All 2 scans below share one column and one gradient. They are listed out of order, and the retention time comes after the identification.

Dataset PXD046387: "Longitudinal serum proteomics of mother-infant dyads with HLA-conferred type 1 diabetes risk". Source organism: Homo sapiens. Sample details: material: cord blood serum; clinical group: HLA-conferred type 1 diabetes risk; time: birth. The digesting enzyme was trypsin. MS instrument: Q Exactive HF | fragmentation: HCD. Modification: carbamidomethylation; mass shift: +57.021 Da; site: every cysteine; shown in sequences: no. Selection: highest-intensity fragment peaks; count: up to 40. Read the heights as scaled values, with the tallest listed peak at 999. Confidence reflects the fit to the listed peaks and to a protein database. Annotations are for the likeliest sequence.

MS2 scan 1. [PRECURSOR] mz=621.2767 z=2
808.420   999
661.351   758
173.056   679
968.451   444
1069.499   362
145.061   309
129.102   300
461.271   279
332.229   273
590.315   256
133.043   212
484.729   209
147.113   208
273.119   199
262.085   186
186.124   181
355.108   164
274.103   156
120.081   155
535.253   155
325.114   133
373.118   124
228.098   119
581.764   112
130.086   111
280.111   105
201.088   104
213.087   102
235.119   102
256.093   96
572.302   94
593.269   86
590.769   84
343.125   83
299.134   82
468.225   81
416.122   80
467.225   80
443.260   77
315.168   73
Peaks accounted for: 147.113 = y1 +K, 332.229 = y3 +GK, 461.271 = y4 +E, 590.315 = y5 +E, 661.351 = y6 +A, 808.420 = y7 +F, 968.451 = y8 +C, 484.729 = y8^2, 1069.499 = y9 +T, 535.253 = y9^2, 173.056 = b1 +(carb)-E, 274.103 = b2 +T, 129.102 = y1-H2O, 130.086 = y1-NH3, 443.260 = y4-H2O, 572.302 = y5-H2O, 256.093 = b2-H2O, 416.122 = b3-H2O, 145.061 = a1, 186.124 = int. GK, 201.088 = int. AE, 262.085 = int. TC, 315.168 = int. EGK, 120.081 = immonium F, 133.043 = immonium C(cam)
Likeliest peptide: (carb)-ETCFAEEGKK
Confidence in the match: fairly confident, 90%
RT (min): 12.6

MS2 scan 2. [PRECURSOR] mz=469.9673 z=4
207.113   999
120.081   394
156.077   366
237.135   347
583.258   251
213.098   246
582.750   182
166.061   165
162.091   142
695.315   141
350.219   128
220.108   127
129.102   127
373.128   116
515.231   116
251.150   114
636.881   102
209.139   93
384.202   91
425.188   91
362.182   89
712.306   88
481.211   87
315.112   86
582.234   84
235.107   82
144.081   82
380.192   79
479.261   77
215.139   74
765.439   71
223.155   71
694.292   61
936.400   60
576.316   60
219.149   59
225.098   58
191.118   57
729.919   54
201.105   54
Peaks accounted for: 156.077 = y1 +H, 213.098 = y2 +G, 373.128 = y3 +C, 712.306 = y6 +ELP, 425.188 = y7^2 +H, 936.400 = y8 +S, 582.750 = y10^2 +PM, 515.231 = y13^3 +HLE, 235.107 = b2 +SF, 694.292 = y6-H2O, 207.113 = a2, 209.139 = int. VH-CO, 223.155 = int. HL-CO, 225.098 = int. SH, 237.135 = int. VH, 251.150 = int. HL, 315.112 = int. PCG, 350.219 = int. VHL, 362.182 = int. HLE-H2O, 380.192 = int. HLE, 384.202 = int. FVH, 479.261 = int. VHLE, 582.234 = int. PMSHE, 695.315 = int. PMSHEL, 120.081 = immonium F
Likeliest peptide: SFVHLEPMSHELPCGH
Confidence in the match: confident, 99%
RT (min): 25.7